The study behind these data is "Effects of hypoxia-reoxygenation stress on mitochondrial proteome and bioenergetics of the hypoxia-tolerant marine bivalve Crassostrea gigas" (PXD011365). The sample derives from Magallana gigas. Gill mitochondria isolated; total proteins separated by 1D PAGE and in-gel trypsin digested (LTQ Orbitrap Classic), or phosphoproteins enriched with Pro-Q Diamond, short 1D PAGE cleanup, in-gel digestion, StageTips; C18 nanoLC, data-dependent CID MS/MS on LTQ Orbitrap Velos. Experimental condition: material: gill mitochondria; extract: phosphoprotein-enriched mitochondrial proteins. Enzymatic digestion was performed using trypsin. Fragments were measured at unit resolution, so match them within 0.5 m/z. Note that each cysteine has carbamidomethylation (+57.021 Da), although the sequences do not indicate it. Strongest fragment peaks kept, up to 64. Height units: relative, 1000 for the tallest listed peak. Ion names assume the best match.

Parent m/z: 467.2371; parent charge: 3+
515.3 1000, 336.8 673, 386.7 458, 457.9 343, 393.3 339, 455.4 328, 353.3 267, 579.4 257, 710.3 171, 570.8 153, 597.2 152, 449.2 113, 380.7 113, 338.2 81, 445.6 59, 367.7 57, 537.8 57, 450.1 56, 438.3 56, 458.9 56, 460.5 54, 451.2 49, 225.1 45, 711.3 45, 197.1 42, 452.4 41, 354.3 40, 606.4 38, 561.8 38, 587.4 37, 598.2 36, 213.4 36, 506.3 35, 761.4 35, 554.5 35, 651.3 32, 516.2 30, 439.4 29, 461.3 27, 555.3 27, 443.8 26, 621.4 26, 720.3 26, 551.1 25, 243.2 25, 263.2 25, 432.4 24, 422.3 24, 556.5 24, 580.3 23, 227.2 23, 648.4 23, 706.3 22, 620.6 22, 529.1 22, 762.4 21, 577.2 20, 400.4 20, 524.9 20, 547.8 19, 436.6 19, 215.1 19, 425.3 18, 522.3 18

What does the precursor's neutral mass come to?
The m/z less the proton mass (1.00728), all multiplied by 3, is 1398.689 Da.

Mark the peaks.
- 515.3: y9++
- 336.8: y6++
- 386.7: y10+++
- 457.9: y8++
- 393.3: y7++
- 353.3: b3-H2O
- 579.4: y10++
- 710.3: b6-H2O
- 570.8: y10-NH3++ or y10-H2O++
- 597.2: b5-H2O
- 449.2: y8-H2O++ or y8-NH3++
- 380.7: y10-H2O+++
- 711.3: b6-H2O M+1
- 354.3: b3-H2O M+1
- 243.2: b2

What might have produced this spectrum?
- EIQDELFVHGGR (confidence 99%)